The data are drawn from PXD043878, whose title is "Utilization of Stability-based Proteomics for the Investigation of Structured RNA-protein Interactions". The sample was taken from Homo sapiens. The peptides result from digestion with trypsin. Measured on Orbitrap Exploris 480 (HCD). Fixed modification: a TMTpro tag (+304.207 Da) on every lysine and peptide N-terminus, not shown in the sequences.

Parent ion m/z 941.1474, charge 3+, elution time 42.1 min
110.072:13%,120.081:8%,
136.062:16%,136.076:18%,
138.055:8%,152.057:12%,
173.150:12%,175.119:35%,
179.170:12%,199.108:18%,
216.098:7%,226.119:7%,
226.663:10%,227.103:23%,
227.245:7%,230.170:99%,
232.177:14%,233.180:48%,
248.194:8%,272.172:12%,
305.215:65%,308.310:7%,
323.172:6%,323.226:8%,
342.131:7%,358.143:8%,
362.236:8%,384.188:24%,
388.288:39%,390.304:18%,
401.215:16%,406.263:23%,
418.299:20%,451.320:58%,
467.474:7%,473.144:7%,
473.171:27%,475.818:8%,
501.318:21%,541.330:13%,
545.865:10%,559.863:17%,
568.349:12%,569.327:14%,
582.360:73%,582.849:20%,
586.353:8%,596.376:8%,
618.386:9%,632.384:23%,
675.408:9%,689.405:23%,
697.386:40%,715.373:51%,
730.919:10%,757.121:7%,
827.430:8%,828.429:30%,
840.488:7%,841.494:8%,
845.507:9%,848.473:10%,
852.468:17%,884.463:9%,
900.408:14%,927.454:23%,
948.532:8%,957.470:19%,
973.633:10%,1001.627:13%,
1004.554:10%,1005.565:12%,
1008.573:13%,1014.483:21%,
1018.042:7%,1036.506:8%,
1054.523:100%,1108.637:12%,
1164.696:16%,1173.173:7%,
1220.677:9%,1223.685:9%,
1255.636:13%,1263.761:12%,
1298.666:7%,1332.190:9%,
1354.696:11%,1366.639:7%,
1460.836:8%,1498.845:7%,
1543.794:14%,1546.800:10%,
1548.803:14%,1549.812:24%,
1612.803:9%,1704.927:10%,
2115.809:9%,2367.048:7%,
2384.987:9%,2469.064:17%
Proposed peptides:
1. TYKYVNM(+15.99)QDPEMDMK	0.99
Modifications: oxidation on M7
Error: -4.0 ppm
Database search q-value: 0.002
Protein: NADH dehydrogenase [ubiquinone] iron-sulfur protein 8, mitochondrial (NDUFS8, O00217)
Location: 35-49
Precursor neutral mass: 2820.420 Da
Order taken from the database: M7-D9
Peak annotations: y1+ (451.320) | y2+ (582.360) | y3+ (697.386) | y4+ (828.429) | y5+ (957.470) | y6+ (1054.523) | b1+ (406.263) | b2+ (569.327) | b3+ (1001.627) | b3++ (501.318) | b4+ (1164.696) | b4++ (582.849) | b5+ (1263.761) | b5++ (632.384) | b6++ (689.405) | b9++ (884.463) | y6-H2O+ (1036.506) | b7-CH4SO+ (1460.836) | a2+ (541.330) | a3+ (973.633) | int(DPE) (342.131) | int(PEM) (358.143) | int(DPEM) (473.171) | immonium Y (136.076) | cleaved tag (305.215)